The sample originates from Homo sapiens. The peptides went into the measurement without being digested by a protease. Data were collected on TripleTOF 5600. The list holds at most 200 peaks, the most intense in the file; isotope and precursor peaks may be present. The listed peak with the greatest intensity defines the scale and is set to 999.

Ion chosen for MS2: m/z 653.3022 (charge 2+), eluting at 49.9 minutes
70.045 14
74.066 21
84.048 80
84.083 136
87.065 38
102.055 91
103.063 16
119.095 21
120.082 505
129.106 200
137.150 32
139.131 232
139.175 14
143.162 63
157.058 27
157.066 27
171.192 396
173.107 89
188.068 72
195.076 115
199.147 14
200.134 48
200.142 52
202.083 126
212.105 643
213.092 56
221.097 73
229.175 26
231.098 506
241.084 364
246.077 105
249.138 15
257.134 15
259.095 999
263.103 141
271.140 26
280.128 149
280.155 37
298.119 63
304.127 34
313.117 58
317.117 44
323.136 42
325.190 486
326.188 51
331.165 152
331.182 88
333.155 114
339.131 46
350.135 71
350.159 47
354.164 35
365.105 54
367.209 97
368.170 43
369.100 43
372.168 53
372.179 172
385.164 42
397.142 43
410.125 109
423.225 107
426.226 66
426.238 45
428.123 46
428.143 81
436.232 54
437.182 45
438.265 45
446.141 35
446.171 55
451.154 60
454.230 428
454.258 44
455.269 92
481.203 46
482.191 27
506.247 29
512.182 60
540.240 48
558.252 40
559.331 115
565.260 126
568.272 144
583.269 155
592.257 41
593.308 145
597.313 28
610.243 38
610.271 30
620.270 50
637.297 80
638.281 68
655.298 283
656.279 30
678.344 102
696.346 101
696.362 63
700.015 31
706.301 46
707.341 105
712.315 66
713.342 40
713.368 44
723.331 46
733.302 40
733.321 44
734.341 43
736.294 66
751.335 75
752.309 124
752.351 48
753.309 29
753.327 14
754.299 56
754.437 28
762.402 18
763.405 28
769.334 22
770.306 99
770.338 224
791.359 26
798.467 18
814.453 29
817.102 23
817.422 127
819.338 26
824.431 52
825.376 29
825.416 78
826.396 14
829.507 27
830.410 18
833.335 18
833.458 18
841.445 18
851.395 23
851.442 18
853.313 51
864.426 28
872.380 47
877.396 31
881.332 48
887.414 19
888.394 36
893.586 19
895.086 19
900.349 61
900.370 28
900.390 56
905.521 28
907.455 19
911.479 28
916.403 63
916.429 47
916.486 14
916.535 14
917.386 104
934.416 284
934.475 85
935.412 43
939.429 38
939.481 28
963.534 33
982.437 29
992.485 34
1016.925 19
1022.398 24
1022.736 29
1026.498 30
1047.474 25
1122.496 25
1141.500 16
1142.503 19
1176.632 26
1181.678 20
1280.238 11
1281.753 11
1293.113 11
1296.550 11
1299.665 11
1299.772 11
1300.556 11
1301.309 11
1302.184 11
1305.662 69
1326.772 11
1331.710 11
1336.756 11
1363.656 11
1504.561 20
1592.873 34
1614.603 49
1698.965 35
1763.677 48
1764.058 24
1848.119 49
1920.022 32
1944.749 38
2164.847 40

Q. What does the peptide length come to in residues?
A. It contains 11 residues.

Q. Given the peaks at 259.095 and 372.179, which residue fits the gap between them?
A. Observed 113.084, residue mass 113.084, matched to leucine or isoleucine (L/I).

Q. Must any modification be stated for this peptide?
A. No modifications to list.

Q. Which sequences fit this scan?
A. EEIPNLENSNF
Estimated confidence: 99%
Also possible: none close

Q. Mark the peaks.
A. 102.055 (a1), 120.082 (immonium F), 231.098 (a2), 241.084 (b2-H2O), 259.095 (b2), 263.103 (y2-NH3), 280.128 (y2), 350.135 (y3-NH3), 354.164 (b3-H2O), 372.179 (b3), 454.230 (int EIPN), 481.203 (y4), 565.260 (b5-H2O), 568.272 (int PNLEN), 583.269 (b5), 610.243 (y5), 678.344 (b6-H2O), 696.362 (b6), 706.301 (y6-NH3), 723.331 (y6), 916.403 (y8-H2O), 917.386 (y8-NH3), 934.416 (y8), 935.412 (y8 M+1), 939.429 (b8), 1122.496 (b10-H2O)

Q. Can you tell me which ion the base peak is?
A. m/z 259.095, ion b2, the first 2 residues (EE), charge 1+.

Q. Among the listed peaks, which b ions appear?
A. b2, b3, b5, b6 and b8.

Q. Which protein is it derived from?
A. Erythroid differentiation-related factor 1 (EDRF1, Q3B7T1), residues 384 to 394.

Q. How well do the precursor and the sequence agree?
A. Since the calculated m/z is 653.3015, the error works out to +1.1 ppm.